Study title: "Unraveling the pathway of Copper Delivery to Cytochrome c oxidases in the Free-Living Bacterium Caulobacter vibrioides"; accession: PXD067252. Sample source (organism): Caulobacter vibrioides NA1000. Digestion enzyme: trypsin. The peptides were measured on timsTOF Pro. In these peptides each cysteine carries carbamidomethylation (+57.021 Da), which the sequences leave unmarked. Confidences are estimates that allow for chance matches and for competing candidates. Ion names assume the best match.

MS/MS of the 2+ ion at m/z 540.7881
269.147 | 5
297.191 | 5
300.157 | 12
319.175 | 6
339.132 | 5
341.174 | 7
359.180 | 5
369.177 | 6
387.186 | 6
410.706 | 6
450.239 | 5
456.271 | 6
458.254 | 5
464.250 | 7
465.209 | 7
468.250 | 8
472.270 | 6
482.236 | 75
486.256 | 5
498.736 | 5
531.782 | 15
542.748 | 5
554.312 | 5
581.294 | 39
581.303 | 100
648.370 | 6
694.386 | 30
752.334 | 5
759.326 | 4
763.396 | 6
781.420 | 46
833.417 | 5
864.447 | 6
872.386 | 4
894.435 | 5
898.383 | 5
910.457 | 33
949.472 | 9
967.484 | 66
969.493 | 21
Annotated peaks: 300.16: b3 | 319.18: y3 | 369.18: b4-H2O | 387.19: b4 | 465.21: y4-NH3 | 482.24: y4 | 531.78: precursor-H2O^2 | 581.30: y5 | 694.39: y6 | 781.42: y7 | 910.46: y8 | 949.47: y9-H2O | 967.48: y9
Peptide call: IGESLVYSGR
How sure: 99%
Other contenders: none in contention
Molecular formula: C47H77N13O16; Monoisotopic mass: 1079.5611 Da; Bonds covered: 7 of 9; Source protein: tRNA uridine 5-carboxymethylaminomethyl modification enzyme MnmG (mnmG, B8GW33); Measured neutral mass: 1079.562 Da